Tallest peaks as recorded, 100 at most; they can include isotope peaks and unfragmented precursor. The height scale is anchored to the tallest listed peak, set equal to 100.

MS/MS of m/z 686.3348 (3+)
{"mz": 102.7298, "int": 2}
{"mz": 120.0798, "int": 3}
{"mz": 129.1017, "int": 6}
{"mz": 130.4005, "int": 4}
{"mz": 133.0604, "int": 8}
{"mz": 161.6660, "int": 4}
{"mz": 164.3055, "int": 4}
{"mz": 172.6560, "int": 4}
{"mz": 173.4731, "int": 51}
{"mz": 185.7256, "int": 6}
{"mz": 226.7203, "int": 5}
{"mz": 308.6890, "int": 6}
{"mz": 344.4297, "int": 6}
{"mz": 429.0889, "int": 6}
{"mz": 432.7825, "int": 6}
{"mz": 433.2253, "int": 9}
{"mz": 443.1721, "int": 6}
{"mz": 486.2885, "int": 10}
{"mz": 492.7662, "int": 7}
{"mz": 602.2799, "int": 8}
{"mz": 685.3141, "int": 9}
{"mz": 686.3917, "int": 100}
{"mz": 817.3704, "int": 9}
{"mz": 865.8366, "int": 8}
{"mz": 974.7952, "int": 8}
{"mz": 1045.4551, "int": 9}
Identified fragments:
y1: 133.0604
y5: 602.2799
y7: 817.3704
b6(2+): 433.2253
F immonium: 120.0798
Putative IDs:
1. KHLHYWFVESQKDPEN: 0.90
Elemental formula: C95H133N25O27
Precursor mass error: +1.1 ppm
Explained intensity: 12%
Bonds covered: 4 of 15
Species: Homo sapiens
Observed mass: 2055.983 Da
Residues the ladder does not order: K1-W6, F7-E9, S10-Q11, K12-E15

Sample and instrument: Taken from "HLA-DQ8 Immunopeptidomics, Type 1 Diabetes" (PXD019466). Derived from Homo sapiens. Sample details: material: B lymphoblastoid cells (EBV-transformed), HLA-DQ8 immunopurified peptides; extract: anti-HLA-DQ immunoaffinity, acid elution. The workflow contained no protease digestion step. The spectra were recorded on Orbitrap Fusion.